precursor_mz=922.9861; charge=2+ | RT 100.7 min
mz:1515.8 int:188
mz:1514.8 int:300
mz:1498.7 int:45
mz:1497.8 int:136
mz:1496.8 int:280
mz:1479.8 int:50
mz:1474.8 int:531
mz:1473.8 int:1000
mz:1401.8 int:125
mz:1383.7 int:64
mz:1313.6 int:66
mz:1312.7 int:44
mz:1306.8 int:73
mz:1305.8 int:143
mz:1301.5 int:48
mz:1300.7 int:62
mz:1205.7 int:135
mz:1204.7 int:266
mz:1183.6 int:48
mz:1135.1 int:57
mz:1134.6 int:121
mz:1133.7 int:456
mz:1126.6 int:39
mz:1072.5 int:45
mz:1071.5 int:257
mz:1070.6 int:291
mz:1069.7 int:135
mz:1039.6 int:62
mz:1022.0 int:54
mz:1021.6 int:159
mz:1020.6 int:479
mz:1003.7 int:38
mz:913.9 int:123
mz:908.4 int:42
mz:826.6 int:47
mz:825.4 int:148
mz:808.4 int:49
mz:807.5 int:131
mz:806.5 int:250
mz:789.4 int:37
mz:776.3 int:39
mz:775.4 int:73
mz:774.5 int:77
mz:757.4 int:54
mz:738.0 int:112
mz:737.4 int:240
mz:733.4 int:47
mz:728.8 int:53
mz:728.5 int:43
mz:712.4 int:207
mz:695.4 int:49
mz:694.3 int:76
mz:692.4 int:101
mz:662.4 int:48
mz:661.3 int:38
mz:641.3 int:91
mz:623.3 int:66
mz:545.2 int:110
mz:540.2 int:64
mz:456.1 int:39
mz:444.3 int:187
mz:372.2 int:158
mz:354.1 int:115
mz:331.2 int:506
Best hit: ADGQPATALTLNFTLPSK
Posterior probability: 99%
Modified residues: none; Elemental formula: C82H133N21O27; Calculated mass: 1843.9680 Da; Mass error: -5.6 ppm; Bond coverage: 10 of 17; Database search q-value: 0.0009; Source protein: ATP synthase F1 complex delta/epsilon subunit N-terminal domain-containing protein (AB1Y20_002519, A0AB34JAM8); Location: 28-45; Taxon: Prymnesium parvum; Observed mass: 1843.958 Da; Termini: one end was not made by the enzyme; Order not fixed by the main ion series: A1-Q4, P5-A6, T10-L11, P16-K18
Matched peaks:
331.2  y3
354.1  b4-18
372.2  b4
444.3  y4
540.2  b6
545.2  y5
623.3  b7-18
641.3  b7
692.4  y6
694.3  b8-18
712.4  b8
728.5  y14-18(2+)
737.4  y14(2+)
789.4  y7-17
806.5  y7
807.5  y7 iso1
825.4  b9
908.4  b10-18
913.9  prec-18(2+)
1003.7  y9-17
1020.6  y9
1039.6  b11
1133.7  y10
1134.6  y10 iso1
1204.7  y11
1205.7  y11 iso1
1300.7  b13
1305.8  y12
1306.8  y12 iso1
1383.7  b14-18
1401.8  b14
1473.8  y14
1474.8  y14 iso1
1496.8  b15-18
1514.8  b15
1515.8  b15 iso1

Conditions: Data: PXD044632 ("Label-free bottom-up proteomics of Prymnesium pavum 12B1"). Biological source: Prymnesium parvum. The sample: strain: 12B1; material: lyophilized cell pellet; extract: tryptic peptides (urea/SDS lysate). Cleavage enzyme: trypsin. Acquired on Orbitrap Fusion with CID. Fragment tolerance: 0.5 m/z.